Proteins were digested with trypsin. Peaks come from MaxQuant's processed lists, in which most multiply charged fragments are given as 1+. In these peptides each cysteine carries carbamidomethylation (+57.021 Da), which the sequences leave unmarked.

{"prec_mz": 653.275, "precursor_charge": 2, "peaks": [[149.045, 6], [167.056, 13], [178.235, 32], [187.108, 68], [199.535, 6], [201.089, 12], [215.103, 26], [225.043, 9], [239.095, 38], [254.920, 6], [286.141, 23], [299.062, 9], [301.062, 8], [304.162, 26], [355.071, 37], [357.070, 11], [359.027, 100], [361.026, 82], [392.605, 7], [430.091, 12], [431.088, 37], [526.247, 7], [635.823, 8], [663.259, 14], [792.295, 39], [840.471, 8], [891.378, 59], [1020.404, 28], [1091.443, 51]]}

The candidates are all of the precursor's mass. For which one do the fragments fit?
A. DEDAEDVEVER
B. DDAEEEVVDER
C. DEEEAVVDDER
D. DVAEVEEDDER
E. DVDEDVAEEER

Candidate D.

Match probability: 99%
Ion assignments:
y2 +ER	304.162
y5 +EDD	663.259
y6 +E	792.295
y7 +V	891.378
y8 +E	1020.404
y9 +A	1091.443
b2 +DV	215.103
b3 +A	286.141
a2	187.108
int AE	201.089